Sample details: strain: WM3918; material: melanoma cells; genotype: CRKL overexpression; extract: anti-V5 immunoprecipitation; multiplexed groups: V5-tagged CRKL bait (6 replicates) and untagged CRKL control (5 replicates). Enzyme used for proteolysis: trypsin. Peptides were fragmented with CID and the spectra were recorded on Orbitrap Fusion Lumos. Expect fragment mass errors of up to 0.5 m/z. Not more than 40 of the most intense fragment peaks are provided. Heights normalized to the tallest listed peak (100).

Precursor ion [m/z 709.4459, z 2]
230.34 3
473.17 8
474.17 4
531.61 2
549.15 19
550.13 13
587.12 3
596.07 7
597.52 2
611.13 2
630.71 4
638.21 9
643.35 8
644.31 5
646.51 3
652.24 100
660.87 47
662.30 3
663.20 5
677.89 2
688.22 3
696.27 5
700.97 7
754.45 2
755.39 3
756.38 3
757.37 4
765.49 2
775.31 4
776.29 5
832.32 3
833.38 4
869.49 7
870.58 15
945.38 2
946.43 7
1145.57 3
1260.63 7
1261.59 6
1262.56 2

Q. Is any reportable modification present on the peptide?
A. Yes, report a TMT 6/10/11-plex tag on the N-terminus and a TMT 6/10/11-plex tag on K8.

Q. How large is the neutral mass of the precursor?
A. Neutral mass: 1416.877 Da; formula: (m/z − 1.00728) × 2.

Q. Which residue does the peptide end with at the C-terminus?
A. Proline, P.

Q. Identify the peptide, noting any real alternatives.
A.
- [TMT6plex]-GFDILGIK[TMT6plex]P - high, 99%

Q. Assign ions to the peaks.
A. 652.24 b8²⁺; 549.15 b3; 643.35 y4; 473.17 y2; 869.49 y6; 775.31 b5; 757.37 b5-H2O; 756.38 y5; 662.30 b4; 832.32 b6; 945.38 b7

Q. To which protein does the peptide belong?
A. Arginine--tRNA ligase, cytoplasmic (RARS1, P54136), residues 648 to 656.

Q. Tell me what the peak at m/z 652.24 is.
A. What appears at m/z 652.24 is b8²⁺, namely the first 8 residues (GFDILGIK), charge 2+.

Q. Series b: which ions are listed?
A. b3, b4, b5, b6, b7 and b8.